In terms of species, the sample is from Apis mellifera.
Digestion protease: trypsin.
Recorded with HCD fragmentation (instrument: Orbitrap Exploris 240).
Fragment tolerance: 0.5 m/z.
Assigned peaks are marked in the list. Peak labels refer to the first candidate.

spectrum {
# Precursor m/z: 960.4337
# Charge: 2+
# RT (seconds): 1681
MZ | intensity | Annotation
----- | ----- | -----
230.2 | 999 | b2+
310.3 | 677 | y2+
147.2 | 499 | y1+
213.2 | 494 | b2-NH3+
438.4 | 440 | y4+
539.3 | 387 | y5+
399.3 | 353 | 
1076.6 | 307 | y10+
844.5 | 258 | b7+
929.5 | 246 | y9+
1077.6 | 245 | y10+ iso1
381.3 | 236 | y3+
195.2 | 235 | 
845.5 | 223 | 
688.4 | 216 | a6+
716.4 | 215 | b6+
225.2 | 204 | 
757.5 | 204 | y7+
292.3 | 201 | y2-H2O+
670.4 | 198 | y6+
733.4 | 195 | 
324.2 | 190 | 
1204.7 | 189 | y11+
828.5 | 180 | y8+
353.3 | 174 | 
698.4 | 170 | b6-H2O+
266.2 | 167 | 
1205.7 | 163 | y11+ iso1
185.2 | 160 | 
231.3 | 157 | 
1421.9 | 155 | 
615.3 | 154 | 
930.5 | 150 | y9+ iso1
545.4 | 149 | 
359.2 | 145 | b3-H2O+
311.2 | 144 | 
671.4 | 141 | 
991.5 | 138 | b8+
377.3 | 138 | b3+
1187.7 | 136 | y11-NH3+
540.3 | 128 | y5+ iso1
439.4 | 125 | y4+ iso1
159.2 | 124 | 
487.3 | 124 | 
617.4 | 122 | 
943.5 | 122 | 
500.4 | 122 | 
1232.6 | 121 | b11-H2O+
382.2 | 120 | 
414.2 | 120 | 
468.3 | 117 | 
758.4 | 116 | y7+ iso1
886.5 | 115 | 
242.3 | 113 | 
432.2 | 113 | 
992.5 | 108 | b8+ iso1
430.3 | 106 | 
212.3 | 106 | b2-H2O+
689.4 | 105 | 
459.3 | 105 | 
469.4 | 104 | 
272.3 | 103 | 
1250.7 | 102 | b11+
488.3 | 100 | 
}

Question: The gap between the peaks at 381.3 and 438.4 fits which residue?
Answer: The two peaks differ by 57.1; this matches glycine (G), residue mass 57.0.

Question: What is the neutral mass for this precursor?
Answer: 1918.853 Da = 2 × (m/z − 1.00728).

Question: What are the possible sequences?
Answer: TQFDSHQFTASMTGAYK
P(correct): 0.99

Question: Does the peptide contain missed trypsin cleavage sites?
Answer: The peptide contains none.

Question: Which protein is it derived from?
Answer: Transmembrane emp24 domain-containing protein 7 (102655603, A0A7M7GR04), residues 79 to 95.